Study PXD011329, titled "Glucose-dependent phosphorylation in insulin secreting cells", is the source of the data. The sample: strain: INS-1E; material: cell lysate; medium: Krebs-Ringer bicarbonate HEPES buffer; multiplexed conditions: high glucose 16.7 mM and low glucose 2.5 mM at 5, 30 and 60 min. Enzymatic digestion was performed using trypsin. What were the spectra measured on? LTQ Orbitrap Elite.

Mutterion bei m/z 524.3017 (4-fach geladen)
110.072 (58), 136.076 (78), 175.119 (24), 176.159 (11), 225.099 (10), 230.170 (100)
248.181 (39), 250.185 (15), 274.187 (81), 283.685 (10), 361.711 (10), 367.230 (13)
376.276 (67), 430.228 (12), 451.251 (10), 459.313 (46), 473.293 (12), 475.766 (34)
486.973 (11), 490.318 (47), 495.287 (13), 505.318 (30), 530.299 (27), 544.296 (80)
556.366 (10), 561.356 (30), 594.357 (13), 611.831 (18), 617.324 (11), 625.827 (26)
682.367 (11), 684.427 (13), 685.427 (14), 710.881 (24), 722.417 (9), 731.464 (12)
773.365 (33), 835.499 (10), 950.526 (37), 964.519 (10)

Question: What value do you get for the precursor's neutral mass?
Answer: 2093.178 Da, where the mass equals 4 times (m/z − 1.00728).

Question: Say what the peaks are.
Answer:
- y1+ +K[TMT6plex], 376.276
- y2+ +N, 490.318
- y3+ +A, 561.356
- y5+ +GL, 731.464
- b1+ +[TMT6plex]-H, 367.230
- b2+ +Q, 495.287
- b3+ +V, 594.357
- b4+ +Q, 722.417
- b4++, 361.711
- b5+ +I, 835.499
- b6+ +D, 950.526
- b6++, 475.766
- b7++ +H, 544.296
- b8++ +Y, 625.827
- b9++ +L, 682.367
- b10++ +G, 710.881
- y2-NH3+, 473.293
- H immonium, 110.072
- Y immonium, 136.076
- tag ion, 230.170

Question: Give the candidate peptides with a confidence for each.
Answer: [TMT6plex]-HQVQIDHYLGLANK[TMT6plex]
Match probability: 0.99

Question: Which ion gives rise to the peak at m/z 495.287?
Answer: m/z 495.287: b2+, the first 2 residues (HQ), charge 1+.

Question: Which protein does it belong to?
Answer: Reticulon-4 (Rtn4, Q9JK11), residues 1129 to 1142.

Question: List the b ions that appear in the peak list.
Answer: b1, b2, b3, b4, b5, b6, b7, b8, b9 and b10.

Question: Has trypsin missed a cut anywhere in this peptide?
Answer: None were missed.